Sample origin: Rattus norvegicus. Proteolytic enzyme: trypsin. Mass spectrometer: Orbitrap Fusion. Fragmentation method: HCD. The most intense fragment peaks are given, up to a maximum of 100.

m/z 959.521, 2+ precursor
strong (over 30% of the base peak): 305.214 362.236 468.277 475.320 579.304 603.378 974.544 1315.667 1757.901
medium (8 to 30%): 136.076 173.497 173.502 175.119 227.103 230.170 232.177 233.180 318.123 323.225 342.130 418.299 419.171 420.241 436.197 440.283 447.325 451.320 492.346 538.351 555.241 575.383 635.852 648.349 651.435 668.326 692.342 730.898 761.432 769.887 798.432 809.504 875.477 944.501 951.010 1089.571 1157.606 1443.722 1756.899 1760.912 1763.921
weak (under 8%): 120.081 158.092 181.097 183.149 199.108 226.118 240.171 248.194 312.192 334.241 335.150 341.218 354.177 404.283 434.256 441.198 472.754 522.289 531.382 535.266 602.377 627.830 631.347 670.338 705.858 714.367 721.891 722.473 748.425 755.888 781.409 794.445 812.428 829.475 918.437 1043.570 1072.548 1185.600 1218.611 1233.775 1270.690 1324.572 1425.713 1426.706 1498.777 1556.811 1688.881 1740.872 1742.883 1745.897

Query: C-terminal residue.
Residue: arginine (R).

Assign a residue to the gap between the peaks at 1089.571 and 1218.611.
The separation is 129.040, consistent with glutamate (E) at residue mass 129.043.

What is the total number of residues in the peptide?
14 residues in total.

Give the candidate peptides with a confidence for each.
1. (tmtpro)-GLQPEDVNLLVTC(cam)R | 99%

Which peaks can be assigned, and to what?
| m/z | ion |
|---|---|
| 158.09 | y1-NH3+ |
| 175.12 | y1+ |
| 199.11 | internal-PE-CO |
| 226.12 | internal-QP |
| 227.10 | internal-PE |
| 305.21 | whole tag |
| 318.12 | y2-NH3+ |
| 334.24 | a1+ |
| 335.15 | y2+ |
| 341.22 | internal-NLL |
| 342.13 | internal-PED |
| 362.24 | b1+ |
| 419.17 | y3-NH3+ |
| 436.20 | y3+ |
| 440.28 | internal-VNLL |
| 441.20 | internal-PEDV |
| 447.33 | a2+ |
| 475.32 | b2+ |
| 535.27 | y4+ |
| 555.24 | internal-PEDVN |
| 575.38 | a3+ |
| 603.38 | b3+ |
| 648.35 | y5+ |
| 668.33 | internal-PEDVNL |
| 761.43 | y6+ |
| 829.48 | b5+ |
| 875.48 | y7+ |
| 944.50 | b6+ |
| 951.01 | parent-NH3++ |
| 974.54 | y8+ |
| 1043.57 | b7+ |
| 1072.55 | y9-NH3+ |
| 1089.57 | y9+ |
| 1157.61 | b8+ |
| 1218.61 | y10+ |
| 1270.69 | b9+ |
| 1315.67 | y11+ |
| 1425.71 | y12-H2O+ |
| 1426.71 | y12-NH3+ |
| 1443.72 | y12+ |
| 1556.81 | y13+ |

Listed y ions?
y1, y2, y3, y4, y5, y6, y7, y8, y9, y10, y11, y12 and y13.